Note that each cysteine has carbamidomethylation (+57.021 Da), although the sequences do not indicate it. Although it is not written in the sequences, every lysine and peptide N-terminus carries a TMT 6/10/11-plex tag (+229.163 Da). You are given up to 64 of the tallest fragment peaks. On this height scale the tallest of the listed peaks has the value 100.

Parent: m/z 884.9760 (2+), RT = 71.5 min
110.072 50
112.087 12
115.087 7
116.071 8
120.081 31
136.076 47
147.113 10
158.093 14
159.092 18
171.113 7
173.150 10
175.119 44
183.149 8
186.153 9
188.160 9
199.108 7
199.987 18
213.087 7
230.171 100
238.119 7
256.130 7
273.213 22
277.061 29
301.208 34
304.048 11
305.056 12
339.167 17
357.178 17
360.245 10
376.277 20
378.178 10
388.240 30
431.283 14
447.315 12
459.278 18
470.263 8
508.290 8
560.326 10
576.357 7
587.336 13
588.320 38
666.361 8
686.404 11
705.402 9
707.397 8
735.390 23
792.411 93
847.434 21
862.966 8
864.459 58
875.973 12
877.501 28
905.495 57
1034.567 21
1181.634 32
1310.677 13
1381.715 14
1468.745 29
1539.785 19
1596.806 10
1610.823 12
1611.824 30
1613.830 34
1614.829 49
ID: ASAEFGIPTGTLYGR 0.99
Modifications: only the fixed ones
Elemental formula: C77[13C]4H126N19[15N]O24
Monoisotopic mass: 1767.9358 Da
Mass error: +0.9 ppm
Explained intensity: 67%
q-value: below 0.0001
Protein: Pipsqueak, isoform O (psq, A0A6M3Q7H0)
Protein positions: 842-856
Species: Drosophila melanogaster
Neutral mass: 1767.937 Da
Fragment assignments: imm. R-NH3 (112.09) | imm. F (120.08) | imm. Y (136.08) | y1-NH3 (158.09) | int. GI (171.11) | y1 (175.12) | int. PT (199.11) | whole tag (230.17) | int. PTG-H2O (238.12) | int. PTG (256.13) | a1 (273.21) | b1 (301.21) | int. PTGT (357.18) | a2 (360.25) | y3-NH3 (378.18) | b2 (388.24) | a3 (431.28) | b3 (459.28) | int. PTGTL (470.26) | y4 (508.29) | a4 (560.33) | b4 (588.32) | y6 (666.36) | a5 (707.40) | b5 (735.39) | b6 (792.41) | y8-NH3 (847.43) | y8 (864.46) | prec-H2O++ (875.97) | a7 (877.50) | b7 (905.50) | y10 (1034.57) | y11 (1181.63) | y12 (1310.68) | y13 (1381.72) | y14 (1468.75)

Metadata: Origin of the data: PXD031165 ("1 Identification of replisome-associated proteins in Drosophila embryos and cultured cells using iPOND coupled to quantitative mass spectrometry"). The sample comes from Drosophila melanogaster. Sample conditions: extract: iPOND streptavidin pull-down of EdU-labelled nascent chromatin; multiplexed conditions: EdU pulse and thymidine chase replicates. Digestion was done with trypsin. Peptides were fragmented with HCD.